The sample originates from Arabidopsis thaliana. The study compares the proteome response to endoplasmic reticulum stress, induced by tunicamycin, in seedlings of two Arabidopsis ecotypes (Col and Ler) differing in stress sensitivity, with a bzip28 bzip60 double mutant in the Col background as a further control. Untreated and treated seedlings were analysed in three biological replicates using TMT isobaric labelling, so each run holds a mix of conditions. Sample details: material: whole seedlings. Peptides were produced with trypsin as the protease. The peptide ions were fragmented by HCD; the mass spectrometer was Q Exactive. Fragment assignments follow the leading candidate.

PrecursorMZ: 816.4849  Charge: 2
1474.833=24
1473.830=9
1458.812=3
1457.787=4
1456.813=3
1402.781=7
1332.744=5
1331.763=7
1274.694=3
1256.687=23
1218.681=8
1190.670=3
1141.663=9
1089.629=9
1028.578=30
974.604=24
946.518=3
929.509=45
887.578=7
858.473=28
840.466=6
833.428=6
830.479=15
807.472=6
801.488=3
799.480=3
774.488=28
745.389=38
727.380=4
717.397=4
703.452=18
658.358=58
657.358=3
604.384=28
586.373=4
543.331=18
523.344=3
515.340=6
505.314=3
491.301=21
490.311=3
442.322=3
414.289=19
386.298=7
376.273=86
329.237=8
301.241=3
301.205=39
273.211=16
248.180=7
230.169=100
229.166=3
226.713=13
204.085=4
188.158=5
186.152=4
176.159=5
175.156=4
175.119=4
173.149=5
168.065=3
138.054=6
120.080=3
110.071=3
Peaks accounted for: y1 +K[TMT6plex] (376.273); y2 +D (491.301); y3 +L (604.384); y4 +V (703.452); y5 +A (774.488); y6 +I (887.578); y7 +S (974.604); y8 +D (1089.629); y9 +E (1218.681); y10 +L (1331.763); b1 +[TMT6plex]-A (301.205); b2 +L (414.289); b3 +E (543.331); b4 +D (658.358); b5 +S (745.389); b6 +I (858.473); b7 +A (929.509); b8 +V (1028.578); b9 +L (1141.663); b10 +D (1256.687); y3-H2O (586.373); b5-H2O (727.380); b6-H2O (840.466); a1 (273.211); a2 (386.298); a3 (515.340); a5 (717.397); a6 (830.479); parent-H2O 2+ (807.472); cleaved tag (230.169)
Best candidate: [TMT6plex]-ALEDSIAVLDK[TMT6plex]
Match confidence: 99%
Modified residues: a TMT 6/10/11-plex tag on the N-terminus and a TMT 6/10/11-plex tag on K11 | Formula: C67[13C]8H128N14[15N]2O23 | Mass error: +0.3 ppm | Intensity explained: 81% | Cleavages seen: 10 of 10 | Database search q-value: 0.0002 | Order taken from the database: none